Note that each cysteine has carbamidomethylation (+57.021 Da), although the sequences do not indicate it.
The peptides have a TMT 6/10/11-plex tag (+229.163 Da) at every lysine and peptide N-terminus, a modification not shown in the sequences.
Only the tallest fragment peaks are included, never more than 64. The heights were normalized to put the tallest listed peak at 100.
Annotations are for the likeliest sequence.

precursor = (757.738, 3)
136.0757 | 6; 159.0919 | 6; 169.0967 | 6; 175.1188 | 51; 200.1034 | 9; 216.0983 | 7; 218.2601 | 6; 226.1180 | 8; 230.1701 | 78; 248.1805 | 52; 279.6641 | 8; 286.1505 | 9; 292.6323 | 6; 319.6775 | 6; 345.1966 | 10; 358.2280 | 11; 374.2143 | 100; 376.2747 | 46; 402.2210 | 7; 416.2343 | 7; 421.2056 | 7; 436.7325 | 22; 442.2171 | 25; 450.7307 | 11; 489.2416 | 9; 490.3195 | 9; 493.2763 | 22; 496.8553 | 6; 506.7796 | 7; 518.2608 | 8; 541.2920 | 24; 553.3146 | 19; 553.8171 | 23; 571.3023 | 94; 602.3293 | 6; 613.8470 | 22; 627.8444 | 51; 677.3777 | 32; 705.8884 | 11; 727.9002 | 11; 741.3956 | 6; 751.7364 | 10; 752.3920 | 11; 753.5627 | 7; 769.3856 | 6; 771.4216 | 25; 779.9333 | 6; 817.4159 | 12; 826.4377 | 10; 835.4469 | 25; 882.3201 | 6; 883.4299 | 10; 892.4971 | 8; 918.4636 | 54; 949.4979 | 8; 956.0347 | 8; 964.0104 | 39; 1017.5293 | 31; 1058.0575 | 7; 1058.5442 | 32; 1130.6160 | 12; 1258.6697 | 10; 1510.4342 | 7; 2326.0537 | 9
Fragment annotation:
mz,ion
175.1188,y1
200.1034,internal AQ
216.0983,internal SQ
230.1701,intact tag
279.6641,b3 2+
286.1505,y2-NH3
319.6775,b4-NH3 2+
345.1966,b1
374.2143,y3
402.2210,b2
442.2171,b6-NH3 2+
450.7307,b6 2+
489.2416,y4
541.2920,b3-NH3
571.3023,b8 2+
602.3293,y5
627.8444,b9 2+
677.3777,b10 2+
727.9002,b11 2+
751.7364,parent-H2O 3+
769.3856,b5-NH3
771.4216,b12 2+
817.4159,y7
826.4377,b13-H2O 2+
835.4469,b13 2+
883.4299,b6-NH3
918.4636,y8
949.4979,b15 2+
964.0104,y17 2+
1017.5293,y9
1130.6160,y10
1258.6697,y11
Call: DGRPMNIQLVTSQIDAQR (0.99)
Mods: only the fixed ones | Neutral mass: 2270.192 Da | Peptide ends: one end was not made by the enzyme

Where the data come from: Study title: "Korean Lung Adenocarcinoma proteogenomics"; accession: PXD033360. The sample analysed here came from Homo sapiens. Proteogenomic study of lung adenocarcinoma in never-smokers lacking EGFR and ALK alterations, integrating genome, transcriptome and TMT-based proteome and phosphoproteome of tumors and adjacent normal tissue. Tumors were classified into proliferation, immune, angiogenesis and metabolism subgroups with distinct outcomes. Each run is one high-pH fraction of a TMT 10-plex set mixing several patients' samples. The sample: material: lung tissue; clinical group: never-smoker lung adenocarcinoma without EGFR or ALK alteration; extract: tryptic peptides, high-pH reversed-phase fraction, global proteome; fraction: 16. Cleaved with trypsin. Instrument: Q Exactive; fragmentation: HCD.